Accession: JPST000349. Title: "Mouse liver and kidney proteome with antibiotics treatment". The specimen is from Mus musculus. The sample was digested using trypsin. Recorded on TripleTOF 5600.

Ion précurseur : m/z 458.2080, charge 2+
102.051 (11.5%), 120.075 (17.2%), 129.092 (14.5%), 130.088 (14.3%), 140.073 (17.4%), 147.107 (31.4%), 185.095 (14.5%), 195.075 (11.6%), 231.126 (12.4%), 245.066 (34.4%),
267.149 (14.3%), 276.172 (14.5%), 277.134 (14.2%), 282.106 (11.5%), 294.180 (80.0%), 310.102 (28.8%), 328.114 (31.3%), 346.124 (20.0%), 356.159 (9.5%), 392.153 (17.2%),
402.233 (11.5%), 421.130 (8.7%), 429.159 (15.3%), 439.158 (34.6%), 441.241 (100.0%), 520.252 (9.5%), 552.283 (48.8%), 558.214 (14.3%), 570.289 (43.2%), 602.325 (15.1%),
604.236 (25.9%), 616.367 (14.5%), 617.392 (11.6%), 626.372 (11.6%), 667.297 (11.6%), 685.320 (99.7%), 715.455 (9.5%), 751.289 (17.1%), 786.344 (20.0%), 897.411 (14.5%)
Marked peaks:
294.18 → y2 +FK
441.24 → y3 +F
570.29 → y4 +E
685.32 → y5 +D
346.12 → b3 +ETD
130.09 → y1-NH3
276.17 → y2-H2O
552.28 → y4-H2O
277.13 → y4-NH3^2+
667.30 → y5-H2O
328.11 → b3-H2O
751.29 → b6-H2O
Proposed peptide: ETDEFFK
P(correct): 90%
Calculated mass: 914.4022 Da
Precursor mass error: -0.8 ppm
Intensity explained: 52%
Bond coverage: 4 of 6
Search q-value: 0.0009
Source protein: Na(+)/H(+) exchange regulatory cofactor NHE-RF1 (Nherf1, P70441)
Protein positions: 229-235
Organism: Mus musculus
Neutral mass: 914.401 Da
Stretches of unproven order: E1-T2, F6-K7